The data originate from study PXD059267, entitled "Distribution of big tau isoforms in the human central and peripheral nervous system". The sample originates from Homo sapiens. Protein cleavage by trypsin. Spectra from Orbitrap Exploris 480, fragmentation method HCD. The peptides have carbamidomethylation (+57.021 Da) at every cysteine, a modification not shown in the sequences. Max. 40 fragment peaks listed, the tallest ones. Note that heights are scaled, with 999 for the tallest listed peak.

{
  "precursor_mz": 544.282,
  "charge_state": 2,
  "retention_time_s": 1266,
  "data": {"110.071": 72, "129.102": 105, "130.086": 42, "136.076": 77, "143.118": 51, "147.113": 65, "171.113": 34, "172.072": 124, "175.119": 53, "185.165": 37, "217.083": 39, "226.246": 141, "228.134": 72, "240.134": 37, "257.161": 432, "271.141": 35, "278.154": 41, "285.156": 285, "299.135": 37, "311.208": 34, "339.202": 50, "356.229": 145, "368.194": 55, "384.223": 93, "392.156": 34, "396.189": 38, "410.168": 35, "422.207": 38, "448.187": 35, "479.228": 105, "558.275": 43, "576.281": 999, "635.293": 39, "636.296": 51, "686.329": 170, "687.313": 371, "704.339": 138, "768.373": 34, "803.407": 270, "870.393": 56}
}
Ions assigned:
147.113  y1
278.154  y2
422.207  y4
479.228  y5
576.281  y6
704.339  y7
803.407  y8
172.072  b3
285.156  b4
384.223  b5
129.102  y1-H2O
130.086  y1-NH3
558.275  y6-H2O
686.329  y7-H2O
687.313  y7-NH3
257.161  a4
356.229  a5
143.118  internal GL-CO
171.113  internal GL
228.134  internal VQ
299.135  internal PGGS
First choice: GGGLVQPGGSMK
Conf.: confident, 99%
Runners-up: none found
Calculated monoisotopic mass: 1086.5492 Da